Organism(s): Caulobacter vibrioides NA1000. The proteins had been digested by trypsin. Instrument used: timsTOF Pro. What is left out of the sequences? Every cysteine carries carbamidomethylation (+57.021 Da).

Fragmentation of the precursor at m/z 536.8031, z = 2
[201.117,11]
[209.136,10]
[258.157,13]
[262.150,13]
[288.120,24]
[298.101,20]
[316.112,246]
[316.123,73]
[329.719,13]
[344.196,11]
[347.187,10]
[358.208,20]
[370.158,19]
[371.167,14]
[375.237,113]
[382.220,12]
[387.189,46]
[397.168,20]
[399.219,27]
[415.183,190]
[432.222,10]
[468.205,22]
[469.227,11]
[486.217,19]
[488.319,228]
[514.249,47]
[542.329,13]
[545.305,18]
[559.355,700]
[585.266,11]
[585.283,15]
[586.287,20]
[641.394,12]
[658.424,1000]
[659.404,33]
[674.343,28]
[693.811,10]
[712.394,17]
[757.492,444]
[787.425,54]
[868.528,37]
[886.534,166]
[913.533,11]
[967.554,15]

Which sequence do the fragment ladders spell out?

The neutral mass calculated from the precursor m/z 536.8031 and charge 2+ is 1071.592 Da.

y ladder (C-terminus first), start = water + proton (19.018):
y2 262.150: +243.132 = a gap that could be D + K, or R + S
y3 375.237: +113.087 = L/I
y4 488.319: +113.082 = L/I
y5 559.355: +71.036 = A
y6 658.424: +99.069 = V
y7 757.492: +99.068 = V
y8 886.534: +129.042 = E
Gap between the last y ion and the whole peptide (MH+): 186.06 = a gap that could be W, or A + D, or E + G

b ions in order from the N-terminus, measured from a proton (1.007):
b(n) 316.112: +315.105 = a gap that could be E + W
b(n) 415.183: +99.071 = V
b(n) 514.249: +99.066 = V
b(n) 585.283: +71.034 = A

Sequence with mass gaps: (186.06 Da)EVVALL(243.132 Da). Any L could be I.

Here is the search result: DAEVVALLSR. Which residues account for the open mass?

186.06 Da is DA, whose residues add up to 186.064.
243.132 Da is SR, whose residues add up to 243.133.
Whole peptide: calculated 1071.592 Da, measured 1071.592.

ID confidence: high
Peak labels: 262.150 is y2, 375.237 is y3, 488.319 is y4, 559.355 is y5, 658.424 is y6, 329.719 is y6++, 757.492 is y7, 886.534 is y8, 316.112 is b3, 415.183 is b4, 514.249 is b5, 585.283 is b6, 358.208 is y3-NH3, 542.329 is y5-NH3, 641.394 is y6-NH3, 868.528 is y8-H2O, 298.101 is b3-H2O, 397.168 is b4-H2O, 288.120 is a3, 387.189 is a4
Further peaks fit a co-eluting peptide: WVIELAADR/2 at m/z 536.79, with 432.222 is y4, 545.305 is y5, 674.343 is y6, 787.425 is y7